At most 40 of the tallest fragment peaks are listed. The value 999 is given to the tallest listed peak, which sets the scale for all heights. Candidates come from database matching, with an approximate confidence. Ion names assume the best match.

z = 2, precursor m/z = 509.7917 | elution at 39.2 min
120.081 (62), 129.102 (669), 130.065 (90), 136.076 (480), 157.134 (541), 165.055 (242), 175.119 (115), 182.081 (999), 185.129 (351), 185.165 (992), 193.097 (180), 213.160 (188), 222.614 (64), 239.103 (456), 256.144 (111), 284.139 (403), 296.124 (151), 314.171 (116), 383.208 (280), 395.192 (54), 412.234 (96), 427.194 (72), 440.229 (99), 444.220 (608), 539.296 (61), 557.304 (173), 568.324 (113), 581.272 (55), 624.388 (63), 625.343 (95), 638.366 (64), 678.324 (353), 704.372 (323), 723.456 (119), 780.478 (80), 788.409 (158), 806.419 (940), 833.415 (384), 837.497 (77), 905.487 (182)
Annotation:
ion	m/z
y1 +Y	182.081
y2 +G	239.103
y3 +G	296.124
y4 +V	395.192
y5 +W	581.272
y6 +P	678.324
y7 +K	806.419
y8 +V	905.487
b2 +LV	213.160
b5 +KPW	624.388
b6 +V	723.456
b7 +G	780.478
b8 +G	837.497
a2	185.165
int(PW-CO)	256.144
int(PW)	284.139
int(PWV)	383.208
int(KPW)	412.234
int(PWVG)	440.229
imm. Y	136.076
First choice: LVKPWVGGY [99%]
Modifications: none
Share of listed intensity explained: 58%
Bond coverage: 8 of 8
Neutral mass: 1017.569 Da
Residues whose order the peaks leave open: none

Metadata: The peptides come from proteins digested with trypsin. These are HCD spectra acquired on Orbitrap Exploris 480.